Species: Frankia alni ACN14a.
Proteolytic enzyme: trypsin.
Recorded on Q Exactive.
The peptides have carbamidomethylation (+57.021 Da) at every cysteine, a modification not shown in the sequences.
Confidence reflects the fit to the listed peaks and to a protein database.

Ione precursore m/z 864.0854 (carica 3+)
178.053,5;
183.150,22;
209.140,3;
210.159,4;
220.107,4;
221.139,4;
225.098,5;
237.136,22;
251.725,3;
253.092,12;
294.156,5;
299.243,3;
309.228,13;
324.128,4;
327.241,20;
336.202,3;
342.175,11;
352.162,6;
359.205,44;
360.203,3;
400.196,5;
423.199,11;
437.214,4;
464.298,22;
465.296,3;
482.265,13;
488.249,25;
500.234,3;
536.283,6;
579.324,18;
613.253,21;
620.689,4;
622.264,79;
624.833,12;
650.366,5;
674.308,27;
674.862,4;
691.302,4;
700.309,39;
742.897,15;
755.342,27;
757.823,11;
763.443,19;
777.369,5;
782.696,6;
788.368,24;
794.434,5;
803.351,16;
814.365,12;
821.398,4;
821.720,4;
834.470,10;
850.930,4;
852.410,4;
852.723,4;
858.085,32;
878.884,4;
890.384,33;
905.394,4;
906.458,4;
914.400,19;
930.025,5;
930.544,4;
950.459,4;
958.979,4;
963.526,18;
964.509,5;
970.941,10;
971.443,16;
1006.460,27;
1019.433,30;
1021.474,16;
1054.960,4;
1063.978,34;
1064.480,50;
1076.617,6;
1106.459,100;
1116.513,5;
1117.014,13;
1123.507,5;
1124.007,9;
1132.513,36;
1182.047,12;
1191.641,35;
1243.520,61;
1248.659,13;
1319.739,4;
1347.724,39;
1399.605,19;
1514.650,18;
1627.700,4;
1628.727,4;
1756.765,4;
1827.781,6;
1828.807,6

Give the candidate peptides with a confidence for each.
KVVHDAIAEIDGVHSESEGEEPSR
Match probability: 98%
Competing matches: nothing close

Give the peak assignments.
y10 = 1106.459 | y11++ = 622.264 | y11 = 1243.520 | y20++ isotope = 1064.480 | y3 = 359.205 | b13 = 1347.724 | y13++ = 700.309 | y21++ = 1132.513 | b11 = 1191.641 | y20++ = 1063.978 | y8 = 890.384 | precursor-H2O+++ = 858.085 | y9 = 1019.433 | y19++ = 1006.460 | y21+++ = 755.342 | y6 = 674.308 | y4 = 488.249 | y22+++ = 788.368 | b4 = 464.298 | internal VH = 237.136 | y11-H2O++ = 613.253 | b3 = 327.241 | y17++ = 914.400 | b7 = 763.443 | y13 = 1399.605 | b5 = 579.324 | y14 = 1514.650 | b9 = 963.526 | y7 = 803.351 | y18++ isotope = 971.443 | b14++ = 742.897 | b9++ = 482.265 | b21++ isotope = 1117.014 | b3-H2O = 309.228 | b12 = 1248.659 | y22++ = 1182.047 | internal HD = 253.092 | y15++ = 814.365 | b12++ = 624.833 | y3-NH3 = 342.175 | internal VHDA = 423.199 | y14++ = 757.823 | y18++ = 970.941 | b8 = 834.470 | y21-NH3++ = 1124.007 | y17 = 1827.781 | internal VHD = 352.162 | b10 = 1076.617 | internal HS = 225.098 | b21++ = 1116.513 | b6 = 650.366 | internal GVH = 294.156 | y21-H2O++ = 1123.507 | y15 = 1627.700 | b16++ = 850.930 | y20-H2O++ = 1054.960 | y17-H2O++ = 905.394 | b18-NH3++ = 950.459 | b2-H2O = 210.159 | y16 = 1756.765 | internal HDAI = 437.214 | b18++ = 958.979 | y13-H2O++ = 691.302 | a13 = 1319.739 | internal HDA = 324.128 | y16++ = 878.884 | internal VH-CO = 209.140 | a3 = 299.243 | internal VVH = 336.202